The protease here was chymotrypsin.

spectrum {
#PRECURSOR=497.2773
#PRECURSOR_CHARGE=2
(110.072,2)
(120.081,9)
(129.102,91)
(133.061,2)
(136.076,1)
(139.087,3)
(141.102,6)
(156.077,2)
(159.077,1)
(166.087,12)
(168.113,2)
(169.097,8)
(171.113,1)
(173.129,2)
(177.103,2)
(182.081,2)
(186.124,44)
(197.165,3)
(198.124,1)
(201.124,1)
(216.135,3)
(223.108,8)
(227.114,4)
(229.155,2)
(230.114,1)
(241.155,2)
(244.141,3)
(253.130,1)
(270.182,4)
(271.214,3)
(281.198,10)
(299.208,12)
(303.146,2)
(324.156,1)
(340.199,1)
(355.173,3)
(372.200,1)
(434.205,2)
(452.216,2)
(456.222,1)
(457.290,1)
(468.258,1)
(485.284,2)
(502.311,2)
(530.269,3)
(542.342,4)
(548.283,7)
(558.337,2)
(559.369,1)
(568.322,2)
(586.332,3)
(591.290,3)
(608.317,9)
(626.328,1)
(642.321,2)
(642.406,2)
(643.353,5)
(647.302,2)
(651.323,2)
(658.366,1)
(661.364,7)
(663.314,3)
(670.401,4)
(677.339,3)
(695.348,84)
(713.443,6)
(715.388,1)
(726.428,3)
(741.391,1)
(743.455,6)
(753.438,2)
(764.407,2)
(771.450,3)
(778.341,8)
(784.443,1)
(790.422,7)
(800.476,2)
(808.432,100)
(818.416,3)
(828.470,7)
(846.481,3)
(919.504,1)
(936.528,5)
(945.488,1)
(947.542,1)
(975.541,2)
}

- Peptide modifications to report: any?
  No modifications to list.

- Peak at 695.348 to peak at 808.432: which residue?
  The spacing comes out at 113.084. That corresponds to leucine or isoleucine (L/I), residue mass 113.084.

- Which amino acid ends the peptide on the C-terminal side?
  Residue: phenylalanine (F).

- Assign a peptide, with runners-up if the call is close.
  GKISRQTGF
Estimated confidence: secure, 99%

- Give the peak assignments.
  120.08: imm(F); 159.08: internal TG; 166.09: y1; 168.11: b2-H2O; 169.10: b2-NH3; 173.13: internal IS-CO; 186.12: b2; 201.12: internal IS; 223.11: y2; 230.11: internal QT; 244.14: internal SR; 271.21: a3; 281.20: b3-H2O; 299.21: b3; 324.16: y3; 372.20: internal SRQ; 434.21: y4-H2O; 452.22: y4; 485.28: internal ISRQ; 542.34: b5; 591.29: y5-NH3; 608.32: y5; 642.41: a6; 670.40: b6; 677.34: y6-H2O; 695.35: y6; 743.46: a7; 753.44: b7-H2O; 771.45: b7; 790.42: y7-H2O; 800.48: a8; 808.43: y7; 828.47: b8; 919.50: y8-NH3; 936.53: y8

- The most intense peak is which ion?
  m/z 808.432 is assigned as y7, that is, the last 7 residues (ISRQTGF), charge 1+.

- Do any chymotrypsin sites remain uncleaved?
  None were missed.

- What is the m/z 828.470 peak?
  Assignment for m/z 828.470: b8, i.e. the first 8 residues (GKISRQTG), charge 1+.

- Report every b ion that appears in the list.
  b2, b3, b5, b6, b7 and b8.